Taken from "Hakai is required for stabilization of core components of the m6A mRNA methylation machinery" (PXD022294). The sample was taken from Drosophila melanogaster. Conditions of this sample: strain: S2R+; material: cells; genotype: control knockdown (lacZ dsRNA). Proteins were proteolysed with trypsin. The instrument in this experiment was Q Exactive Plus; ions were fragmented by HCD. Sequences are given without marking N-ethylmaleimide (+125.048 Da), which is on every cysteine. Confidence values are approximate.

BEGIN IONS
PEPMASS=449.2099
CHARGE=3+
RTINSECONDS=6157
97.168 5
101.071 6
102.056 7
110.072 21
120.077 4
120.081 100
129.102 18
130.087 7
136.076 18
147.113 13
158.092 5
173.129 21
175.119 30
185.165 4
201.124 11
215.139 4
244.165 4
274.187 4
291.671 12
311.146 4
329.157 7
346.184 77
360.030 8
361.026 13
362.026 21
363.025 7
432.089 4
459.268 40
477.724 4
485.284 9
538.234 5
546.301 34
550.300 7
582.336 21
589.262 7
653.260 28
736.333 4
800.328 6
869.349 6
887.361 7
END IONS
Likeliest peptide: KM[Oxidation]FDDFSLGNR
Confidence in the match: secure
Molecular formula: C58H88N16O19S
Precursor error: -4.0 ppm
Explained intensity: 63%
Backbone bonds with an ion: 6 of 10
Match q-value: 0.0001
Neutral mass: 1344.608 Da
Fragment matches:
175.119  y1 +R
346.184  y3 +GN
459.268  y4 +L
546.301  y5 +S
538.234  b4
653.260  b5 +D
800.328  b6 +F
887.361  b7 +S
158.092  y1-NH3
329.157  y3-NH3
589.262  b5-CH4SO
736.333  b6-CH4SO
869.349  b7-H2O
173.129  internal SL-CO
201.124  internal SL
120.081  F immonium